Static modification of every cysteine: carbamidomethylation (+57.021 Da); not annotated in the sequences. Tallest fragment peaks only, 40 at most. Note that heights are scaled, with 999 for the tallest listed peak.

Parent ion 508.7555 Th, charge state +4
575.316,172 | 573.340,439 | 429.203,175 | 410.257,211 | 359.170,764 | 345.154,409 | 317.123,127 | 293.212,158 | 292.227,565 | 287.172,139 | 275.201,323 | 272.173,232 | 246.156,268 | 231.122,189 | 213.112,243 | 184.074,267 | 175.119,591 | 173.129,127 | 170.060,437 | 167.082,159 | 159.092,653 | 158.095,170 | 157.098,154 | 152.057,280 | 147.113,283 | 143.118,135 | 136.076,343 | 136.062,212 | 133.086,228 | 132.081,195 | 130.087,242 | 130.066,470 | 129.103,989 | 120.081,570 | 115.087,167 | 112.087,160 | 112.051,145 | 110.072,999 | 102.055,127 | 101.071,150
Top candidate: WASPSKQPQRPSS[+79.9663]PLGTK
Reliability: about even
Close rivals: WASPSKQPQRPS[+79.9663]SPLGTK [less likely]; WASPSKQPQRPSSPLGT[+79.9663]K [less likely]
Localization is not certain.
Peak identities for the leading candidate: y1-H2O (129.103), imm. W (159.092), b3 (345.154), y1 (147.113), y1-NH3 (130.087), y11-H3PO4^2 (575.316), imm. R-NH3 (112.087), imm. Q (101.071), y3-H2O (287.172)

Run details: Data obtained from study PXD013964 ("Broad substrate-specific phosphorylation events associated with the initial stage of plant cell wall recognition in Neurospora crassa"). The origin of the sample is Neurospora crassa. The protease used was trypsin. The data come from Q Exactive.